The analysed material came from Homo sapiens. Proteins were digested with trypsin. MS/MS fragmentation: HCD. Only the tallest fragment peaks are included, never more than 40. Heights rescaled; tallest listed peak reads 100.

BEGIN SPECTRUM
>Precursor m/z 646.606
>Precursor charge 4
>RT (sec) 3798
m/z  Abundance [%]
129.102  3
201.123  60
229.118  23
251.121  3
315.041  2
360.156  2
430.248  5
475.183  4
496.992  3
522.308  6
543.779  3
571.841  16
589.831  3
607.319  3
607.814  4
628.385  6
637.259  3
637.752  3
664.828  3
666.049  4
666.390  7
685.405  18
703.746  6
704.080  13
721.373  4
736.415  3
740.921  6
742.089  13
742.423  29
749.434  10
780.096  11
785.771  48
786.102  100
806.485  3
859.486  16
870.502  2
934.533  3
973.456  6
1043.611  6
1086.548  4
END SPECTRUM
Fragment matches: {"859.486": "y7", "430.248": "y7++", "1043.611": "y9", "522.308": "y9++", "571.841": "y10++", "628.385": "y11++", "685.405": "y12++", "749.434": "y13++", "870.502": "y15++", "934.533": "y16++", "666.049": "y17+++", "703.746": "y18+++", "742.089": "y19+++", "785.771": "y20+++", "229.118": "b2", "360.156": "b3", "475.183": "b4", "973.456": "b8", "1086.548": "b9", "543.779": "b9++", "607.814": "b10++", "664.828": "b11++", "721.373": "b12++", "129.102": "y1-H2O", "740.921": "y13-NH3++", "201.123": "a2", "666.390": "y17+++ isotope", "704.080": "y18+++ isotope", "742.423": "y19+++ isotope", "786.102": "y20+++ isotope"}
Rank 1: DIMDLKQELQNLVAIPEKEKTK
Probability correct: 99%
Also possible: -
Modified residues: none
Molecular formula: C113H195N29O37S
Bonds covered: 13 of 21
Source protein: bMERB domain-containing protein 1 (BMERB1, Q96MC5)
Residues: 86-107
Organism: Homo sapiens
Order taken from the database: D1-I2, A14-I15, P16-K22